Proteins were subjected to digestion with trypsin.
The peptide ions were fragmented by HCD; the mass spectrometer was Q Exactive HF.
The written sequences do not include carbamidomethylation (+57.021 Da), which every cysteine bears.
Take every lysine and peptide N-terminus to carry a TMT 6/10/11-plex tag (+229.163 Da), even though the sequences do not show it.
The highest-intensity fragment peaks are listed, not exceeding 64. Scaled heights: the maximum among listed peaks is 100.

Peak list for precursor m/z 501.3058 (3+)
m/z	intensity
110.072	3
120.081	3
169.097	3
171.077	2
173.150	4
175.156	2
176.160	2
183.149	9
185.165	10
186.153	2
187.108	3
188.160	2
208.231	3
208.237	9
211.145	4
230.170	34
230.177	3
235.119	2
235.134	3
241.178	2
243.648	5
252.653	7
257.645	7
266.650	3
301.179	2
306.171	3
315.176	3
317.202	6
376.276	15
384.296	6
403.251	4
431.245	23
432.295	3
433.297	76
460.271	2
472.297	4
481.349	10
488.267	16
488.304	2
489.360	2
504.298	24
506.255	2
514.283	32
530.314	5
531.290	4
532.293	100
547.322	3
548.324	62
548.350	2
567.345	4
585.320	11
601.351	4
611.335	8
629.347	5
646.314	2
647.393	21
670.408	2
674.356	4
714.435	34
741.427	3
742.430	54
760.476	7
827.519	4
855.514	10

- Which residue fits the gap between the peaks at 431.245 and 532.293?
  The separation is 101.048, consistent with threonine (T) at residue mass 101.048.

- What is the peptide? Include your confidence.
  SNTPILVDGK 0.99

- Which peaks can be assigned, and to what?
  internal-PI-CO (183.149), internal-PI (211.145), intact tag (230.170), b1 (317.202), y1 (376.276), a2 (403.251), b2 (431.245), y2 (433.297), a3 (504.298), b3-H2O (514.283), y3-H2O (530.314), b3 (532.293), y3 (548.324), a4 (601.351), b4-H2O (611.335), b4 (629.347), y4 (647.393), a5 (714.435), b5 (742.430), y5 (760.476), a6 (827.519), b6 (855.514)

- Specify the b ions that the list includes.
  b1, b2, b3, b4, b5 and b6.

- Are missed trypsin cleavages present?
  No.

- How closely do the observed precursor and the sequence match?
  Computed m/z 501.3045, giving +2.5 ppm error.

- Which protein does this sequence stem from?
  Glucose-6-phosphate isomerase (GPI, P06744), residues 107 to 116.